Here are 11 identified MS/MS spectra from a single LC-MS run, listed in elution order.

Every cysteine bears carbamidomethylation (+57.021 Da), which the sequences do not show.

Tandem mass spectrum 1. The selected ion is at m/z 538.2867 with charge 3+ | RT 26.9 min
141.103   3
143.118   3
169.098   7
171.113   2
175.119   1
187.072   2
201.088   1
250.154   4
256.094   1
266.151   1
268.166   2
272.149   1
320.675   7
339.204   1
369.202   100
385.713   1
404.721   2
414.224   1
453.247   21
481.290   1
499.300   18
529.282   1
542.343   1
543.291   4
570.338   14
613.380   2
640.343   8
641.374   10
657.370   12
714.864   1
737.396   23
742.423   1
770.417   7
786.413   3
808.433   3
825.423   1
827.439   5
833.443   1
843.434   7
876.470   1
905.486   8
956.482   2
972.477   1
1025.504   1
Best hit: RAIASAAEGESAPQVR (high)
Calculated monoisotopic mass: 1611.8329 Da
Labelled peaks: 175.119 [y1], 250.154 [b5^2], 320.675 [y6-NH3^2], 385.713 [b8^2], 414.224 [b9^2], 481.290 [b5-H2O], 499.300 [b5], 542.343 [a6], 570.338 [b6], 613.380 [a7], 640.343 [y6-NH3], 641.374 [b7], 657.370 [y6], 742.423 [a8], 770.417 [b8], 786.413 [y7], 825.423 [y8-H2O], 827.439 [b9], 843.434 [y8], 956.482 [b10], 972.477 [y9], 1025.504 [b11-H2O]

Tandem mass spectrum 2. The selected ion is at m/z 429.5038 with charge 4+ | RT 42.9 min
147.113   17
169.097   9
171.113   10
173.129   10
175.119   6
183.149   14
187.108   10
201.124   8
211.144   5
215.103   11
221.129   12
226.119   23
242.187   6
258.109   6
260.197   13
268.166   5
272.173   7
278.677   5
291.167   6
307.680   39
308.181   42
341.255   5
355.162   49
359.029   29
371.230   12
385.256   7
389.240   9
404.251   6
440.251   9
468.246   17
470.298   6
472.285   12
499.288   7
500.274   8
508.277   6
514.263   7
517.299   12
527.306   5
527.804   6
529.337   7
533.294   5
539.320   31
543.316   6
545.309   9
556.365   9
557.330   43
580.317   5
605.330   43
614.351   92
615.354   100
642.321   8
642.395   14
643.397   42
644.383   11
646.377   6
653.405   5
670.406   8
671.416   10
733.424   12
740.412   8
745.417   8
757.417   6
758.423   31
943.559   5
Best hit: TFKPAVQPLKPPTYK (high)
Calculated monoisotopic mass: 1713.9818 Da; Protein's organism: Cricetulus griseus
Labelled peaks: 147.113 [y1], 221.129 [a2], 472.285 [y8^2], 508.277 [y4], 527.804 [y9-NH3^2], 545.309 [b5], 605.330 [y5], 644.383 [b6], 733.424 [y6], 943.559 [y8]
Apparently also in the isolation window: KLVESLPQEIK [z=3] - 242.187 [b2], 260.197 [y2], 341.255 [b3], 389.240 [y3], 470.298 [b4], 517.299 [y4], 557.330 [b5], 614.351 [y5]

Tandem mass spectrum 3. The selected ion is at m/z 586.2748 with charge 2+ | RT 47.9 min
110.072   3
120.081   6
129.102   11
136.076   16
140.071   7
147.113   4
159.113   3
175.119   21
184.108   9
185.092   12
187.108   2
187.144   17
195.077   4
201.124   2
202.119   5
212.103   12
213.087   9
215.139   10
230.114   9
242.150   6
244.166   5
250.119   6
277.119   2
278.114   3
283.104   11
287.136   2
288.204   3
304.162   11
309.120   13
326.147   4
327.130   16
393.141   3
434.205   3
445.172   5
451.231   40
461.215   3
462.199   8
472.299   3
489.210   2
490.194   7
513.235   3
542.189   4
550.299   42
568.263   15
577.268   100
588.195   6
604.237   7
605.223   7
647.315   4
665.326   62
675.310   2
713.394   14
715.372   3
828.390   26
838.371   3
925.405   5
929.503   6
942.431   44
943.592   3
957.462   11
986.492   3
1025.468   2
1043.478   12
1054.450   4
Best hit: QTNYDVFER (very high)
Calculated monoisotopic mass: 1170.5306 Da; Protein's organism: Cricetulus griseus
Labelled peaks: 120.081 [immonium F], 136.076 [immonium Y], 175.119 [y1], 202.119 [a2], 212.103 [b2-H2O], 213.087 [b2-NH3], 230.114 [b2], 250.119 [int. NY-CO], 277.119 [int. FE], 278.114 [int. NY], 287.136 [y2-NH3], 304.162 [y2], 326.147 [b3-H2O], 327.130 [b3-NH3], 393.141 [int. NYD], 434.205 [y3-NH3], 451.231 [y3], 489.210 [b4-H2O], 490.194 [b4-NH3], 513.235 [y8-H2O^2], 550.299 [y4], 577.268 [p-H2O^2], 604.237 [b5-H2O], 605.223 [b5-NH3], 647.315 [y5-H2O], 665.326 [y5], 828.390 [y6], 925.405 [y7-NH3], 942.431 [y7], 1025.468 [y8-H2O], 1043.478 [y8]

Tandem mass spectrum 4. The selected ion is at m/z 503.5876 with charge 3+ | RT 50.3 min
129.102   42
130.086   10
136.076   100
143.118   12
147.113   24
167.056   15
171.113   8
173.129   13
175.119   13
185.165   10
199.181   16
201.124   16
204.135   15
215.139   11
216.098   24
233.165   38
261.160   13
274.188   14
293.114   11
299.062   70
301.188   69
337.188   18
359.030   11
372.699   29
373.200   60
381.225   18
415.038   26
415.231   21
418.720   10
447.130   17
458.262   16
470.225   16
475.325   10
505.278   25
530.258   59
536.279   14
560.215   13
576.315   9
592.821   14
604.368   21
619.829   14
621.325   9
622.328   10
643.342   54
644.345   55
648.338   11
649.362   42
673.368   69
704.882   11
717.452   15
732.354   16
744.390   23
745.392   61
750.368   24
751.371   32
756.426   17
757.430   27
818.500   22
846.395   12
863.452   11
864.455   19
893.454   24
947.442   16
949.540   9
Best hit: CGNDIMTLELSKK (high)
Calculated monoisotopic mass: 1507.7375 Da; Protein's organism: Cricetulus griseus
Labelled peaks: 129.102 [y1-H2O], 130.086 [y1-NH3], 147.113 [y1], 447.130 [b4], 475.325 [y4], 560.215 [b5], 604.368 [y5], 717.452 [y6], 818.500 [y7], 949.540 [y8]
Apparently also in the isolation window: TKEVYELLDNPGK [z=3] - 204.135 [y2], 301.188 [y3], 415.231 [y4], 458.262 [b4], 530.258 [y5], 621.325 [b5], 643.342 [y6], 750.368 [b6], 756.426 [y7], 863.452 [b7]

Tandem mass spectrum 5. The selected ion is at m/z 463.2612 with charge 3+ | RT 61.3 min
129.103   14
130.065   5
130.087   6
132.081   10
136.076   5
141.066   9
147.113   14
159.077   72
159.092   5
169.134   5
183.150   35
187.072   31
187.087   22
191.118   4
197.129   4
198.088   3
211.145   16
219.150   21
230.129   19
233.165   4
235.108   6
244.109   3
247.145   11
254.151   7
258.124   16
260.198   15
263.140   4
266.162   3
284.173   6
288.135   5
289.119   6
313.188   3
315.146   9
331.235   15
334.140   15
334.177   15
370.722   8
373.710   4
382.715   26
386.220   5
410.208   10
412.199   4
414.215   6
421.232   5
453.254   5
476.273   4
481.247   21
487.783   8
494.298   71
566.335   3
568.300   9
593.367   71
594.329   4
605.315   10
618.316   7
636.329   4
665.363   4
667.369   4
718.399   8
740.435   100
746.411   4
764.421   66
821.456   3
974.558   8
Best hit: AWGVPIPVFHHK (very high)
Calculated monoisotopic mass: 1386.7561 Da
Labelled peaks: 129.103 [y1-H2O], 130.087 [y1-NH3], 147.113 [y1], 159.092 [immonium W], 230.129 [a2], 254.151 [int. GVP], 258.124 [b2], 266.162 [y2-H2O], 284.173 [y2], 315.146 [b3], 382.715 [y6^2], 386.220 [a4], 414.215 [b4], 421.232 [y3], 487.783 [y8^2], 568.300 [y4], 618.316 [int. PVFHH], 667.369 [y5], 764.421 [y6], 974.558 [y8]
Apparently also in the isolation window: DAFVYAIK [z=2] - 187.072 [b2], 260.198 [y2], 331.235 [y3], 334.140 [b3], 494.298 [y4], 593.367 [y5], 740.435 [y6]

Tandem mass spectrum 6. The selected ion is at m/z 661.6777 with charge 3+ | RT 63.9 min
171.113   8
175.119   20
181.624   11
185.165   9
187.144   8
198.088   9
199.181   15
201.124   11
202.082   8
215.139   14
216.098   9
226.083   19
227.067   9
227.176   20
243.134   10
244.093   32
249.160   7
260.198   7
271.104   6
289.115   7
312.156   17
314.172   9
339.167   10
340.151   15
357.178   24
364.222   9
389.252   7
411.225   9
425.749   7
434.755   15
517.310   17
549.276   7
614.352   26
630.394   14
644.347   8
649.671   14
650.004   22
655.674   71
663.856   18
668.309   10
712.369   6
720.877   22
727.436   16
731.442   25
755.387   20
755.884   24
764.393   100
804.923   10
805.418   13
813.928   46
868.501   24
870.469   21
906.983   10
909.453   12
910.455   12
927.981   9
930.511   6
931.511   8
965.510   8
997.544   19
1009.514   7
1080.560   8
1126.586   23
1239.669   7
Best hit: QDIVSNSLEEHTIQTLR (very high)
Calculated monoisotopic mass: 1982.0069 Da
Labelled peaks: 175.119 [y1], 187.144 [int. TI-CO], 201.124 [int. SL], 202.082 [int. SN], 215.139 [int. TI], 216.098 [a2], 226.083 [b2-H2O], 227.067 [b2-NH3], 243.134 [int. LE], 244.093 [b2], 271.104 [int. SNS-H2O], 289.115 [int. SNS], 339.167 [b3-H2O], 340.151 [b3-NH3], 357.178 [b3], 389.252 [y3], 425.749 [y7-H2O^2], 434.755 [y7^2], 517.310 [y4], 630.394 [y5], 655.674 [p-H2O^3], 663.856 [y11^2], 668.309 [b12-H2O^2], 712.369 [y12-NH3^2], 720.877 [y12^2], 731.442 [y6], 755.387 [y13-H2O^2], 755.884 [y13-NH3^2], 764.393 [y13^2], 804.923 [y14-H2O^2], 805.418 [y14-NH3^2], 813.928 [y14^2], 868.501 [y7], 870.469 [y15^2], 927.981 [y16^2], 997.544 [y8], 1126.586 [y9], 1239.669 [y10]

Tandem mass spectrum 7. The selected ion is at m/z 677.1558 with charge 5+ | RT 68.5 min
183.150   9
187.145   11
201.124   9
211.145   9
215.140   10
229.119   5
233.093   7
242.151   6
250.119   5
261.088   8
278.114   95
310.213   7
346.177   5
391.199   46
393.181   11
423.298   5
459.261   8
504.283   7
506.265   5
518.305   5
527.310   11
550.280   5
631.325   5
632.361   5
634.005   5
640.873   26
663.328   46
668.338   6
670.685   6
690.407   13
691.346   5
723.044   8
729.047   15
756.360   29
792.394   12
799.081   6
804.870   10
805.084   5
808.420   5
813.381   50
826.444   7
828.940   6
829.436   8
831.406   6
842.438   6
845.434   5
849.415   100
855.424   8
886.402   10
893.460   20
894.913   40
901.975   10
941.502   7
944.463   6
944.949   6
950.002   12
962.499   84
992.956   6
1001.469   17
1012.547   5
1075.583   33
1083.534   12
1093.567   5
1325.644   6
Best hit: LTPLVLKPFGNSINVYNGEPEHTEKNDISR (high)
Calculated monoisotopic mass: 3380.7365 Da; Protein's organism: Cricetulus griseus
Labelled peaks: 187.145 [a2], 215.140 [b2], 310.213 [int. PLV], 423.298 [int. PLVL], 550.280 [y9^2], 663.328 [y11^2], 756.360 [y13^2], 804.870 [y14-NH3^2], 813.381 [y14^2], 886.402 [y15-NH3^2], 894.913 [y15^2], 962.499 [y8], 992.956 [y17-NH3^2], 1001.469 [y17^2], 1325.644 [y11]
Apparently also in the isolation window: YNILGTNAIMDK [z=2] - 278.114 [b2], 391.199 [b3], 393.181 [y3], 504.283 [b4], 506.265 [y4], 691.346 [y6], 792.394 [y7], 849.415 [y8], 1075.583 [y10]

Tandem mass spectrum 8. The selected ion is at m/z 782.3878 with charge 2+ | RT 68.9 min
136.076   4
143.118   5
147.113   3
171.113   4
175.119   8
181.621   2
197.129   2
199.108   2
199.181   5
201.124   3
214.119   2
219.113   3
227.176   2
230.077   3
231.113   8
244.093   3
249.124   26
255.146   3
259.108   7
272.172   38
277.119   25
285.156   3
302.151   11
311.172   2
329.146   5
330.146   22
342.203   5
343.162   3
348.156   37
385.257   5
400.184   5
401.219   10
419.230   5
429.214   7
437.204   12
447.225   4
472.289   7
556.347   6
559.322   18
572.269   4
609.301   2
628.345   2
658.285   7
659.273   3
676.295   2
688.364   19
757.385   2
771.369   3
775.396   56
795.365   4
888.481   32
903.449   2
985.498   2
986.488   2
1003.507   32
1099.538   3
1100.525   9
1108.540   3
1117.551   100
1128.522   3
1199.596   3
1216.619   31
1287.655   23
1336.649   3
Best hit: EFAVNDLSESSIPR (very high)
Calculated monoisotopic mass: 1562.7577 Da
Labelled peaks: 143.118 [int. AV-CO], 171.113 [int. AV], 175.119 [y1], 201.124 [int. LS], 214.119 [int. VN], 219.113 [int. FA], 230.077 [int. ND], 249.124 [a2], 255.146 [y2-NH3], 259.108 [b2-H2O], 272.172 [y2], 277.119 [b2], 285.156 [int. AVN], 329.146 [int. VND], 330.146 [b3-H2O], 343.162 [int. NDL], 348.156 [b3], 385.257 [y3], 400.184 [int. AVND], 419.230 [a4], 429.214 [b4-H2O], 447.225 [b4], 472.289 [y4], 559.322 [y5], 658.285 [b6-H2O], 659.273 [b6-NH3], 676.295 [b6], 688.364 [y6], 757.385 [y7-H2O], 771.369 [b7-H2O], 775.396 [y7], 888.481 [y8], 985.498 [y9-H2O], 986.488 [y9-NH3], 1003.507 [y9], 1099.538 [y10-H2O], 1100.525 [y10-NH3], 1117.551 [y10], 1199.596 [y11-NH3], 1216.619 [y11], 1287.655 [y12]

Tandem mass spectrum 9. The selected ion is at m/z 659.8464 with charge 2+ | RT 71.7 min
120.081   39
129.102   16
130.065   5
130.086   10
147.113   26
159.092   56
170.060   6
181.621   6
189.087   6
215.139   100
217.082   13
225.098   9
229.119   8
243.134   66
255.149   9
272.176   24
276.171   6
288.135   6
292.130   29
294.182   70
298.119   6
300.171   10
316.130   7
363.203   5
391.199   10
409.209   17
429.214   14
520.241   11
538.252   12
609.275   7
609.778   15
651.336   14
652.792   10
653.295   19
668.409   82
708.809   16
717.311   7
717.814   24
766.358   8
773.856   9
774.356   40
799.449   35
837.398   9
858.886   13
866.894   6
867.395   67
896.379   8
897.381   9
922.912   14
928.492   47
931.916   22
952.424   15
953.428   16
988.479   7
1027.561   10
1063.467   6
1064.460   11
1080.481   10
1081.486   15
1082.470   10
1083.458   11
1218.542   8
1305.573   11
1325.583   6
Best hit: SGFVEMPSPVIR (high)
Calculated monoisotopic mass: 1317.6751 Da; Protein's organism: Cricetulus griseus
Labelled peaks: 120.081 [immonium F], 292.130 [b3], 316.130 [int. MPS], 363.203 [a4], 391.199 [b4], 520.241 [b5], 651.336 [p-NH3^2], 668.409 [y6], 799.449 [y7], 928.492 [y8], 1027.561 [y9]
Apparently also in the isolation window: IEWLESHQDADIEDFK [z=3] - 147.113 [y1], 243.134 [b2], 294.182 [y2], 409.209 [y3], 429.214 [b3], 538.252 [y4], 766.358 [y6], 837.398 [y7], 952.424 [y8], 1080.481 [y9]

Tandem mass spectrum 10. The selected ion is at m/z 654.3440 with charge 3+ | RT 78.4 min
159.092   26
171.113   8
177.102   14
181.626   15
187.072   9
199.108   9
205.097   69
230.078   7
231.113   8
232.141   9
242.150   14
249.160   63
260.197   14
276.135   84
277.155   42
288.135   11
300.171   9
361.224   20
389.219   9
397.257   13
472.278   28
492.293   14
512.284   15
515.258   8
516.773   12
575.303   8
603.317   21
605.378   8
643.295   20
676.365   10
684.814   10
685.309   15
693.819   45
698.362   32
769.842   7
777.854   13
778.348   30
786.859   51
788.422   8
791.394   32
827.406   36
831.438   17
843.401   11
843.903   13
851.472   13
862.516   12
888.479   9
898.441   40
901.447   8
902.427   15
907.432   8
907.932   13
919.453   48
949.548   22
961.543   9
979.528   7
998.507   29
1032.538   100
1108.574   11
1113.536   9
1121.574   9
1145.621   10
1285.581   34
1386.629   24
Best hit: GELSSFLTKPVWTPQDR (high)
Calculated monoisotopic mass: 1960.0054 Da; Protein's organism: Cricetulus griseus
Labelled peaks: 159.092 [immonium W], 187.072 [b2], 515.258 [y4], 831.438 [y14^2], 901.447 [y7], 998.507 [y8]
Apparently also in the isolation window: FGALWTGDNTAEWDHLK [z=3] - 205.097 [b2], 260.197 [y2], 276.135 [b3], 389.219 [b4], 397.257 [y3], 512.284 [y4], 698.362 [y5], 827.406 [y6], 898.441 [y7], 1113.536 [y9], 1285.581 [y11], 1386.629 [y12]

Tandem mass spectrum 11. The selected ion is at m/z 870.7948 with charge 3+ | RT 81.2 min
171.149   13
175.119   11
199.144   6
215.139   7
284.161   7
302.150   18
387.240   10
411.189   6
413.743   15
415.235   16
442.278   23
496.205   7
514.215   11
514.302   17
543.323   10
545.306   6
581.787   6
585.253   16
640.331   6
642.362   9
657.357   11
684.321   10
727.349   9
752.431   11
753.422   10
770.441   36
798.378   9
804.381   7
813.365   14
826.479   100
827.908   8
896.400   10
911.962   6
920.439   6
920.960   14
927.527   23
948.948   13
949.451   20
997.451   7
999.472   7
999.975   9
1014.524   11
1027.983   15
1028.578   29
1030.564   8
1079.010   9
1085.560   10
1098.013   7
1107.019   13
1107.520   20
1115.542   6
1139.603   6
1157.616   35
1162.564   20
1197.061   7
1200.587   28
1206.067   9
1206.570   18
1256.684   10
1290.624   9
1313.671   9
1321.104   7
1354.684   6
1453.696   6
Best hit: ITSIQNIPEGTEAVETTPALQEIR (high)
Calculated monoisotopic mass: 2609.3548 Da
Labelled peaks: 175.119 [y1], 215.139 [b2], 284.161 [b3-H2O], 413.743 [y7^2], 514.215 [int. PEGTE], 545.306 [y4], 585.253 [int. PEGTEA], 640.331 [b6-NH3], 657.357 [b6], 752.431 [b7-H2O], 753.422 [b7-NH3], 770.441 [b7], 826.479 [y7], 911.962 [y17-H2O^2], 927.527 [y8], 1028.578 [y9], 1139.603 [y10-H2O], 1157.616 [y10], 1256.684 [y11], 1354.684 [b13]

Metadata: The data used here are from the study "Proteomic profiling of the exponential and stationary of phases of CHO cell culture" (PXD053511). Species: Cricetulus griseus. A non-antibody-producing CHO-K1GS cell line was grown in shake flasks to compare the proteome of exponential and stationary growth phases. Cells were harvested at 96 h (exponential, n = 4 flasks) and at 168 h (stationary, n = 4 flasks) after seeding. The sample: strain: CHO-K1GS (non-antibody producing); material: cell pellet; medium: CD FortiCHO with 4 mM L-glutamine; treatment: cycloheximide before harvest; dose: 100 µg/ml for 5 min; time: 96 h (exponential phase). Proteolysis: trypsin. Tandem mass spectra were obtained on Orbitrap Eclipse by means of HCD fragmentation.